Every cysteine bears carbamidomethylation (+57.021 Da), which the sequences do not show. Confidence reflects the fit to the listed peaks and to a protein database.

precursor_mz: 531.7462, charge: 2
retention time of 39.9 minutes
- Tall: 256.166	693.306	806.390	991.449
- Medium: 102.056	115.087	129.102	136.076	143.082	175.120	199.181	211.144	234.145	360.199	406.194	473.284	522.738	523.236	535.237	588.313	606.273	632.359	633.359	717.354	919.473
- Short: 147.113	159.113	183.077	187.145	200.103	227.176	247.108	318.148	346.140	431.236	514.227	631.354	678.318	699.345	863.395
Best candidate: AQ[-17.0265]YEDIANR
ID confidence: 0.30
Observed mass: 1061.478 Da
Ions assigned:
102.056  imm. E
136.076  imm. Y
175.120  y1
183.077  b2
318.148  a3
346.140  b3
360.199  y3
473.284  y4
522.738  precursor-H2O 2+
523.236  precursor-NH3 2+
588.313  y5
699.345  y6-H2O
717.354  y6
863.395  y7-NH3
991.449  y8

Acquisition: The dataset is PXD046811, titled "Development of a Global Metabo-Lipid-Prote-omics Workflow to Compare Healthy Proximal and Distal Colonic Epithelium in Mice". The biological material was derived from Mus musculus. Sample conditions: genotype: wild type; health: healthy. Peptides were produced with trypsin as the protease. Spectra from Q Exactive HF-X, fragmentation method HCD.